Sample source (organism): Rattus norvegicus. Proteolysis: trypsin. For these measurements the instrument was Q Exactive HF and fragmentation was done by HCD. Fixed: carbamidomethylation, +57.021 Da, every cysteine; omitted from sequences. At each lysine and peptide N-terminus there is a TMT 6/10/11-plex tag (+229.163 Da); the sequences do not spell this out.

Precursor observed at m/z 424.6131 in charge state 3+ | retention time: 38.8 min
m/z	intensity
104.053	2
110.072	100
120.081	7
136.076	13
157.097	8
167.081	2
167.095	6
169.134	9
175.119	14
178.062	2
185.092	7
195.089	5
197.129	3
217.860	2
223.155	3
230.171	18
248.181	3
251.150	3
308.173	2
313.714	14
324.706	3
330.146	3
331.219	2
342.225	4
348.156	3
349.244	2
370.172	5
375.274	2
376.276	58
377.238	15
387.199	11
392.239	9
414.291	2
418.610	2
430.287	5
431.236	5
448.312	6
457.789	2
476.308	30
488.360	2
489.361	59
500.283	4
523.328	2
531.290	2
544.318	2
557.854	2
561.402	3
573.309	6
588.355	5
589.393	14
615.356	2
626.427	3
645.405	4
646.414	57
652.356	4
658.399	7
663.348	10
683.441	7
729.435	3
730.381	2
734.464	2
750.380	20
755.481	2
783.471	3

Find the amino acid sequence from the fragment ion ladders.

The precursor, m/z 424.6131 with charge state 3+, has neutral mass 1270.817 Da.

The y series goes from the C-terminus, and its starting value is water plus a proton (19.018):
y1 376.276: +357.258 = K(+229.16)
y2 489.361: +113.085 = L/I
y4 683.441: +194.080 = tentatively G + H, order unknown
MH+ minus the last y ion: 588.38 = a stretch of undetermined residues

b ions in order from the N-terminus, measured from a proton (1.007):
b1 377.238: +376.231 = F with the terminal +229.16
b2 476.308: +99.070 = V
b3 589.393: +113.085 = L/I
b4 646.414: +57.021 = G
b5 783.471: +137.057 = H
Spacing between the final b ion and MH+ minus water: 470.34 = tentatively K(+229.16) + L/I, order unknown

The peptide assignment is FVIGHLK, for which the calculated mass is 1270.817 Da. The steps do not tell L from I, so the letters chosen there are not shown by the ladders.

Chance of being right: 0.98
Peak labels: imm. H 110.072, imm. F 120.081, int. GH-CO 167.095, int. GH 195.089, int. HL-CO 223.155, cleaved tag 230.171, int. HL 251.150, int. IGH 308.173, y3^2 313.714, y4^2 342.225, a1 349.244, y1 376.276, b1 377.238, b5^2 392.239, p-H2O^3 418.610, a2 448.312, b2 476.308, y2 489.361, a3 561.402, b3 589.393, b4 646.414, y4 683.441, a5 755.481, b5 783.471